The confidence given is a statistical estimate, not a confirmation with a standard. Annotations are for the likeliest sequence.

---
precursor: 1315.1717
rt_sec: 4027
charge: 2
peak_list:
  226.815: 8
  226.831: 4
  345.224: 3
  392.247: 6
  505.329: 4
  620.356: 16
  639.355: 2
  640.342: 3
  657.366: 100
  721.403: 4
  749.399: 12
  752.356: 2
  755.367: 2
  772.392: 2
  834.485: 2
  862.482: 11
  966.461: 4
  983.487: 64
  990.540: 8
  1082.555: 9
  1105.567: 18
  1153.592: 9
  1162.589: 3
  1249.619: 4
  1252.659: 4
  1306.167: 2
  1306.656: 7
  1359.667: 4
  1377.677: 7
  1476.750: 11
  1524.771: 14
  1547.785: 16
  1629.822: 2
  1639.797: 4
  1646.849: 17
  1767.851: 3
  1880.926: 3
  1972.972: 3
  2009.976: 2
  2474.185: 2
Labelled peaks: y3 +LGR = 345.224 | y6 +PTN = 657.366 | y7 +D = 772.392 | y9 +PN = 983.487 | y10 +V = 1082.555 | y11 +A = 1153.592 | y12 +V = 1252.659 | y15 +GSQ = 1524.771 | y16 +D = 1639.797 | y17 +Q = 1767.851 | y18 +L = 1880.926 | y19 +E = 2009.976 | b1 +(+304.21)-S = 392.247 | b2 +L = 505.329 | b3 +D = 620.356 | b4 +E = 749.399 | b5 +L = 862.482 | b6 +Q = 990.540 | b7 +D = 1105.567 | b8 +G = 1162.589 | b9 +S = 1249.619 | b10 +Q = 1377.677 | b11 +V = 1476.750 | b12 +A = 1547.785 | b13 +V = 1646.849 | b16 +PND = 1972.972 | y6-H2O = 639.355 | y6-NH3 = 640.342 | y7-NH3 = 755.367 | y9-NH3 = 966.461 | b10-H2O = 1359.667 | b13-NH3 = 1629.822 | a4 = 721.403 | a5 = 834.485 | p-H2O²⁺ = 1306.167 | p-NH3²⁺ = 1306.656
Peptide: (+304.21)-SLDELQDGSQVAVPNDPTNLGR (99%)
Monoisotopic mass: 2628.3316 Da
Precursor error: -1.0 ppm
Intensity explained: 96%
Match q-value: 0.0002
Measured neutral mass: 2628.329 Da

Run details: Digestion was done with trypsin. Instrument used: Orbitrap Fusion Lumos.